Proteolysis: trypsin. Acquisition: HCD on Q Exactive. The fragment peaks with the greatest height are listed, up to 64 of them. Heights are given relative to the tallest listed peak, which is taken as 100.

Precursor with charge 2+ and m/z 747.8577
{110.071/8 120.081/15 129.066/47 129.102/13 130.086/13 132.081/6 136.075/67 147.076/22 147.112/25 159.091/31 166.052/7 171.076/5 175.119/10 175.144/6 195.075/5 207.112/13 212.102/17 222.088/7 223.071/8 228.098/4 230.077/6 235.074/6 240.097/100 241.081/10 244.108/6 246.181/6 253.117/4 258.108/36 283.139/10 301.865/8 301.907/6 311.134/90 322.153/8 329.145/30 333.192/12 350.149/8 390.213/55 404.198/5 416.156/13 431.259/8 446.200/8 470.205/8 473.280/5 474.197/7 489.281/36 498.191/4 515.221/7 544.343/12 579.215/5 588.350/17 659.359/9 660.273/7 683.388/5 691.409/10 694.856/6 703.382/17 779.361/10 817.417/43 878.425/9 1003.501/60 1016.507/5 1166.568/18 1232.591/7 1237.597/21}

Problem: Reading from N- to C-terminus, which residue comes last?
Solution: Lysine, K.

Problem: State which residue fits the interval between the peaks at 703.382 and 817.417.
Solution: Subtraction gives 114.035, which matches the residue mass of asparagine (N) (114.043).

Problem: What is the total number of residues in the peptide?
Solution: Length: 12 residues.

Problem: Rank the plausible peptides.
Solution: EQAYWNDVVGWK
Match confidence: 99%

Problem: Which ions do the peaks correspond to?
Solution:
mz,ion
129.102,y(1)-H2O
130.086,y(1)-NH3
136.075,immonium Y
147.112,y(1)
159.091,immonium W
230.077,int ND
240.097,b(2)-H2O
241.081,b(2)-NH3
244.108,int GW
258.108,b(2)
311.134,b(3)-H2O
322.153,int YW-CO
329.145,b(3)
333.192,y(2)
350.149,int YW
390.213,y(3)
416.156,int WND
474.197,b(4)-H2O
489.281,y(4)
515.221,int WNDV
579.215,int YWND
588.350,y(5)
660.273,b(5)-H2O
703.382,y(6)
817.417,y(7)
1003.501,y(8)
1166.568,y(9)
1237.597,y(10)